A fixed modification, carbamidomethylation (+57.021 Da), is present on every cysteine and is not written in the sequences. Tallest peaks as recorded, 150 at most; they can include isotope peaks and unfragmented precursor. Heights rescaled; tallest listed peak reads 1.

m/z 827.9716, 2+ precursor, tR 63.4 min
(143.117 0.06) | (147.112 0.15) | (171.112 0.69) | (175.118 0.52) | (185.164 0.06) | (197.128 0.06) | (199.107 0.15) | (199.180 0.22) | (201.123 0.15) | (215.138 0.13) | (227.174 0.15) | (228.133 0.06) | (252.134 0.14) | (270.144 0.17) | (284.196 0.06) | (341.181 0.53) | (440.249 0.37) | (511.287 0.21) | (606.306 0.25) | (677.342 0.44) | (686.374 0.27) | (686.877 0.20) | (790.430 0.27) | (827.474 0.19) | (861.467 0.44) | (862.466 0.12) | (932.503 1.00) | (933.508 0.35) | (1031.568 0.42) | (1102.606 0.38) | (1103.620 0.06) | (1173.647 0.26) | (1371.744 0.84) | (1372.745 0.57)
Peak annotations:
147.112 → y1
606.306 → y6
677.342 → y7
790.430 → y8
861.467 → y9
932.503 → y10
1031.568 → y11
1102.606 → y12
1173.647 → y13
1371.744 → y15
686.374 → y15++
171.112 → b2
284.196 → b3
143.117 → a2
199.107 → int. PT
201.123 → int. TV
252.134 → int. PTA-H2O
270.144 → int. PTA
341.181 → int. PTAA
440.249 → int. PTAAV
511.287 → int. PTAAVA
686.877 → y15++ M+1
862.466 → y9 M+1
933.508 → y10 M+1
1372.745 → y15 M+1
Sequences that fit:
  VAIPTAAVAALASGDTVK, 99%
PTMs: none
Elemental formula: C73H127N19O24
Share of listed intensity explained: 85%
Cleavages seen: 11 of 17
Neutral mass: 1653.929 Da
Order not shown by the fragments: V1-A2, P4-T5, S13-V17

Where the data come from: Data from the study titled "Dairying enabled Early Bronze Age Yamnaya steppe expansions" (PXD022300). Experimental condition: organism: Homo sapiens; material: dental calculus (ancient). Protease used: trypsin. Spectra from Q Exactive HF.